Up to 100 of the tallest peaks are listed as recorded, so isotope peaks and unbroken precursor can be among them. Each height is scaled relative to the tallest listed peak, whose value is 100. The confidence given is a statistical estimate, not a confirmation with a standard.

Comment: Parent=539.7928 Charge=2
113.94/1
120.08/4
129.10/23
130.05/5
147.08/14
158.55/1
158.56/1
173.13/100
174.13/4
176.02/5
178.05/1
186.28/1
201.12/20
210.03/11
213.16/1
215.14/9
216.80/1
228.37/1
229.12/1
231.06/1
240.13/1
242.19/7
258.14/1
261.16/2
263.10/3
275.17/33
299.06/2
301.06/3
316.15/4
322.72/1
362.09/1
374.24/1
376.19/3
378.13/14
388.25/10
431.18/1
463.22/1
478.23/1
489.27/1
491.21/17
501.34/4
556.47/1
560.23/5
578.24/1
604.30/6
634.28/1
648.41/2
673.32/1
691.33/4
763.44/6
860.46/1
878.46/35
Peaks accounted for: 173.13 [a2] | 878.46 [y7] | 275.17 [y2] | 201.12 [b2] | 491.21 [int LDDF] | 147.08 [y1] | 378.13 [int DDF] | 388.25 [y3] | 242.19 [int IK] | 763.44 [y6] | 130.05 [y1-NH3] | 560.23 [b5-H2O] | 501.34 [y4] | 316.15 [b3] | 120.08 [immonium F] | 174.13 [a2 iso1] | 691.33 [b6] | 376.19 [int DFL] | 263.10 [int DF] | 648.41 [y5] | 261.16 [int FL] | 258.14 [y2-NH3] | 673.32 [b6-H2O] | 431.18 [b4] | 860.46 [y7-H2O] | 374.24 [int FLI] | 489.27 [int DFLI] | 229.12 [int LD] | 231.06 [int DD]
Call: SLDDFLIKQ
P(correct): 99%
Chemical formula: C49H79N11O16; Calculated monoisotopic mass: 1077.5706 Da; Explained intensity: 81%; Bond coverage: 7 of 8; Taxon: Escherichia coli; Measured neutral mass: 1077.571 Da; Order not fixed by the main ion series: S1-L2

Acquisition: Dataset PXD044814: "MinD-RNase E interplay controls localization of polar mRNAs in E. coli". This sample is of Escherichia coli origin. Proteolysis: trypsin. Note that the instrument was Q Exactive Plus. Peaks come from MaxQuant's processed lists, in which most multiply charged fragments are given as 1+.